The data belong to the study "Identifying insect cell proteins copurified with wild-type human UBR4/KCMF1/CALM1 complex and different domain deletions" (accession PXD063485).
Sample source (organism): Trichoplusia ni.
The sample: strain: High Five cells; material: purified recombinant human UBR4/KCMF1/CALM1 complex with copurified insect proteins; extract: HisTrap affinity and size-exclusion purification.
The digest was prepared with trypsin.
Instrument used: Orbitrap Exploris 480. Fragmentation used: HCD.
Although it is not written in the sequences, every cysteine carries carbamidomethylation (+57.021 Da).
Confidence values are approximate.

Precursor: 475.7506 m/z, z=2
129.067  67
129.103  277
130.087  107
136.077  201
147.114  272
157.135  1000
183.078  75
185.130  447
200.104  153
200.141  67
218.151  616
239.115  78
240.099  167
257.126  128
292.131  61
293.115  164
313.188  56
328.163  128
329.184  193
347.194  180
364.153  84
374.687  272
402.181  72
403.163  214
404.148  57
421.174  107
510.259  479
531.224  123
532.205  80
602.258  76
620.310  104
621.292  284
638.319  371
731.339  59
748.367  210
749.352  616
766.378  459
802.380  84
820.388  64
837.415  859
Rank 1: LAQQYEAK
Estimated confidence: very strong, 99%
Monoisotopic mass: 949.4869 Da; Explained intensity: 90%; Species: Trichoplusia ni; Residues whose order the peaks leave open: none
Fragment annotation:
129.067  67 (unknown)
129.103  277 (y1-H2O)
130.087  107 (y1-NH3)
136.077  201 (immonium Y)
147.114  272 (y1)
157.135  1000 (a2)
183.078  75 (unknown)
185.130  447 (b2)
200.104  153 (AQ internal)
200.141  67 (y2-H2O)
218.151  616 (y2)
239.115  78 (unknown)
240.099  167 (unknown)
257.126  128 (QQ internal)
292.131  61 (QY internal)
293.115  164 (YE internal)
313.188  56 (b3)
328.163  128 (AQQ internal)
329.184  193 (y3-H2O)
347.194  180 (y3)
364.153  84 (YEA internal)
374.687  272 (y6-H2O++)
402.181  72 (unknown)
403.163  214 (QYE-H2O internal)
404.148  57 (unknown)
421.174  107 (QYE internal)
510.259  479 (y4)
531.224  123 (unknown)
532.205  80 (unknown)
602.258  76 (unknown)
620.310  104 (y5-H2O)
621.292  284 (y5-NH3)
638.319  371 (y5)
731.339  59 (unknown)
748.367  210 (y6-H2O)
749.352  616 (y6-NH3)
766.378  459 (y6)
802.380  84 (unknown)
820.388  64 (y7-NH3)
837.415  859 (y7)